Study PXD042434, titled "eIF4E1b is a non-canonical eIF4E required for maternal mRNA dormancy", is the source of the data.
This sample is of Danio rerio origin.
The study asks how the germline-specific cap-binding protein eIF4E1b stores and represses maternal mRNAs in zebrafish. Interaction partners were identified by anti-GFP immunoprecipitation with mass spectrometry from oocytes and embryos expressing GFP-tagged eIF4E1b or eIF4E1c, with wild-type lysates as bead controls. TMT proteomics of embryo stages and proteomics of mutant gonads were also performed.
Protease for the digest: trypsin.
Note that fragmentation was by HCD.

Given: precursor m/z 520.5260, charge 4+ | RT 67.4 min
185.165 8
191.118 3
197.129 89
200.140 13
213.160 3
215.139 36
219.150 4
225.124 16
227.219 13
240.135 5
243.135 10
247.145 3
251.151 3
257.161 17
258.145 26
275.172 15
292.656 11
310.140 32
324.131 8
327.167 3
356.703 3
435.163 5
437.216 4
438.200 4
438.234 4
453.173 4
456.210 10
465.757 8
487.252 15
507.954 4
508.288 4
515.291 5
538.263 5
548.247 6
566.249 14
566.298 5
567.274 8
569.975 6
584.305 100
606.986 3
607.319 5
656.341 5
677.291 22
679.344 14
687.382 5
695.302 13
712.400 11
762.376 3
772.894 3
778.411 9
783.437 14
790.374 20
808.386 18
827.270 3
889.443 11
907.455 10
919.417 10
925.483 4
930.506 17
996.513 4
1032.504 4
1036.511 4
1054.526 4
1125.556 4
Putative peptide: ELEGEHIEIVFAKPPDQK
Probability: 99%
Theoretical neutral mass: 2078.0684 Da
Matched intensity: 68%
Cleavages seen: 12 of 17
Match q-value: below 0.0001
Observed mass: 2078.075 Da
Order not shown by the fragments: E1-L2, G4-E5, E8-I9, P15-D16, Q17-K18
Labelled peaks: 185.17 (internal IV-CO), 200.14 (internal AK), 213.16 (internal IV), 215.14 (a2), 219.15 (internal VF-CO), 225.12 (b2-H2O), 243.14 (b2), 247.15 (internal VF), 251.15 (internal HI), 257.16 (y2-H2O), 258.15 (y2-NH3), 275.17 (y2), 292.66 (y5++), 310.14 (internal PPD), 324.13 (internal GEH), 356.70 (y6++), 437.22 (internal GEHI), 438.20 (internal PPDQ), 438.23 (internal KPPD), 453.17 (internal EGEH), 465.76 (y8++), 487.25 (y4), 507.95 (y13+++), 508.29 (y13+++ isotope), 515.29 (y9++), 566.30 (y5-H2O), 567.27 (y5-NH3), 569.98 (y15+++), 584.31 (y5), 677.29 (b6-H2O), 695.30 (b6), 712.40 (y6), 783.44 (y7), 790.37 (b7-H2O), 808.39 (b7), 919.42 (b8-H2O), 930.51 (y8), 1032.50 (b9-H2O)